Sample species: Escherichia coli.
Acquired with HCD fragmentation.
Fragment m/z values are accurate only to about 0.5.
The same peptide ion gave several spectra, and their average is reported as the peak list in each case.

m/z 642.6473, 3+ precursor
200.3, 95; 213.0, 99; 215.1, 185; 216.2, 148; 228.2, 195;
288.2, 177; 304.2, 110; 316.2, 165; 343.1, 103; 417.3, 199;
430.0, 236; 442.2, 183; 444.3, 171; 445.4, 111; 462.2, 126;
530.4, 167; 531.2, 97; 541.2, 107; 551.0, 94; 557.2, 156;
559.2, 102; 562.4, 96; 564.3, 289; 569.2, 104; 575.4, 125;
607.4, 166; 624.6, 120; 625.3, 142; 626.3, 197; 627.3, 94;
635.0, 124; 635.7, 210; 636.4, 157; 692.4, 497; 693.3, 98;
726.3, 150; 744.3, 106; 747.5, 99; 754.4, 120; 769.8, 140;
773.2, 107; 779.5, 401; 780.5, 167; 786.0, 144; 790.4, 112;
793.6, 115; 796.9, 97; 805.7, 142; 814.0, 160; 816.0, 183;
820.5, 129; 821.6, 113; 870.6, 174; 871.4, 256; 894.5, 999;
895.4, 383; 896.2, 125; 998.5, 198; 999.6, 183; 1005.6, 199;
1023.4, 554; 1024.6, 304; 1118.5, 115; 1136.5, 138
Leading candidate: MTQTLSQLEN[Deamidated]SGAFIER - 99%
PTMs: deamidation on N10
Chemical formula: C81H132N22O30S
Calculated mass: 1924.9200 Da
Intensity explained: 38%
Protein match: Glycine dehydrogenase (decarboxylating) (gcvP, P33195)
Position in protein: 1-17
What each peak is:
304.2,y2
417.3,y3
564.3,y4
692.4,y6
779.5,y7
894.5,y8
1023.4,y9
1136.5,y10
462.2,b4
575.4,b5
790.4,b7
215.1,b2-H2O
693.3,y6 isotope
780.5,y7 isotope
895.4,y8 isotope